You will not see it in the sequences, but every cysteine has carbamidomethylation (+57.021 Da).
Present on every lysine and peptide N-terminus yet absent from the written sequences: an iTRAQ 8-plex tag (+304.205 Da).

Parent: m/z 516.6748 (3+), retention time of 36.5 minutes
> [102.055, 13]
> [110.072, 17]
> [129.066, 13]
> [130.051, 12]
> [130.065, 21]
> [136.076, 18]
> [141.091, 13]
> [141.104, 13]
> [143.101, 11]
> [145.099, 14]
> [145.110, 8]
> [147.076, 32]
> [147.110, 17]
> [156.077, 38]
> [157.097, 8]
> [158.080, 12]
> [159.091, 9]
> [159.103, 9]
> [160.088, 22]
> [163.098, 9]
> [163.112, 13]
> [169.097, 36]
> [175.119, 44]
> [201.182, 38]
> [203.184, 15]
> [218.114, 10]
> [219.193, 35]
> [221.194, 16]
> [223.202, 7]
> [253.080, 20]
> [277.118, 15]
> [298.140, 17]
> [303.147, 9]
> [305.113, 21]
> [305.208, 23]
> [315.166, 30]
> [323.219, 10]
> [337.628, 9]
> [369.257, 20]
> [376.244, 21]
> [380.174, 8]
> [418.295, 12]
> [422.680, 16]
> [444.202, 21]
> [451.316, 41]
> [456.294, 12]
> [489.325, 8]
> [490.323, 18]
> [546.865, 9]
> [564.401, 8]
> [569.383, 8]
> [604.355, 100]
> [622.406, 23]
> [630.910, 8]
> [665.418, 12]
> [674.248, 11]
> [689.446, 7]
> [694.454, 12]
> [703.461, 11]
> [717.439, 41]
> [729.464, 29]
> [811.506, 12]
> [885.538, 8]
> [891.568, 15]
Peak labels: 175.119 y1, 369.257 b1 2+, 490.323 b3 2+, 102.055 imm. E, 811.506 y7, 456.294 y4, 546.865 b4 2+, 630.910 b6 2+, 569.383 y5
Putative IDs:
1. KLELPAIR [likely, 65%]
Observed mass: 1547.003 Da

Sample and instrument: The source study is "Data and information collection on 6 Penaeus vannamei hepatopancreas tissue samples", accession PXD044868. The sample was taken from Penaeus vannamei. Sample conditions: material: hepatopancreas; treatment: white spot syndrome virus infection; time: 12 h post infection. The digest was prepared with trypsin. Acquired on Q Exactive HF.